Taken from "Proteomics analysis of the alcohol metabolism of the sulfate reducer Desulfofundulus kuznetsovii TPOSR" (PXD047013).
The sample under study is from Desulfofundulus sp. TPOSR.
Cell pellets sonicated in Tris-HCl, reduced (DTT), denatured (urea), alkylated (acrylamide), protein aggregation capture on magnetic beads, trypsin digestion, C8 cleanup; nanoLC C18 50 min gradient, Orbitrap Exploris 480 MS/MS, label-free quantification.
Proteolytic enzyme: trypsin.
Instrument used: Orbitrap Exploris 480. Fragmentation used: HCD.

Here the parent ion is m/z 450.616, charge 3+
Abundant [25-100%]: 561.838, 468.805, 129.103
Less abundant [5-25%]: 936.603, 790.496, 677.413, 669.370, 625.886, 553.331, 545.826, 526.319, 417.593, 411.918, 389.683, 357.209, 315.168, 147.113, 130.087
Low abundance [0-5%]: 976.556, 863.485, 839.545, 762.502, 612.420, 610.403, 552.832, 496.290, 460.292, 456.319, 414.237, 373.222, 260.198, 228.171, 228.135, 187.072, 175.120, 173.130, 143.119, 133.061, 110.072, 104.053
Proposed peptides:
1. VKADPNLRPVLK: 0.99
Modifications: none
Molecular formula: C61H108N18O16
Explained intensity: 82%
Cleavages seen: 10 of 11
Explained peaks: y1 (147.11) | y2 (260.20) | y4 (456.32) | y5 (612.42) | y7 (839.55) | y8 (936.60) | y8^2 (468.81) | y9^2 (526.32) | y10^2 (561.84) | y11^2 (625.89) | y11^3 (417.59) | b2 (228.17) | b4 (414.24) | b9^2 (496.29) | b10^2 (545.83) | y1-H2O (129.10) | y1-NH3 (130.09) | y8-NH3^2 (460.29) | y10-H2O^2 (552.83) | internal AD (187.07) | internal NL (228.14) | internal KAD (315.17) | internal PNLRPV (677.41) | y10-H2O^2 M+1 (553.33)